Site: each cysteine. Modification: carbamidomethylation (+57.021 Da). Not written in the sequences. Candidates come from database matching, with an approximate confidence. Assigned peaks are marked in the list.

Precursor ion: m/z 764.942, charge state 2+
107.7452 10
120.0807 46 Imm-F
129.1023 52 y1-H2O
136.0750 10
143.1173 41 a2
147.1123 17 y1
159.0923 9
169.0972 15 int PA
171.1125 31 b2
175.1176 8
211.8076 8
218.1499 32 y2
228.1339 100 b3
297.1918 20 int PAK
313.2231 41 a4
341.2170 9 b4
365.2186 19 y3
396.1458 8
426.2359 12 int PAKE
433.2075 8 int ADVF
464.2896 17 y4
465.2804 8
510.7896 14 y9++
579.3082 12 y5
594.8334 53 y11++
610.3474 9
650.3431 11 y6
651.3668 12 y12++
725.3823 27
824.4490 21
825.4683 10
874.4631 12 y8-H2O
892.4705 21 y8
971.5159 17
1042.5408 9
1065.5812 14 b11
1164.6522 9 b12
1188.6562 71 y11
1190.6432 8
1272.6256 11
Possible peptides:
* GLGLPAKEIADVFAK | 0.99
Molecular formula: C71H117N17O20 | Bond coverage: 11 of 14 | Measured neutral mass: 1527.869 Da | Stretches of unproven order: G1-L2, P5-A6, E8-I9

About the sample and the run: The sample was sourced from Aspergillus brasiliensis CBS 101740. Proteins briefly migrated in SDS-PAGE, excised as a single band, cysteines alkylated, trypsin digested; label-free LC-MS/MS on a Q Exactive HF. The sample: strain: CBS 101740; material: conidia; treatment: pulsed light; dose: 1.24 J/cm2. The proteins had been digested by trypsin. The mass spectrometer was Q Exactive HF.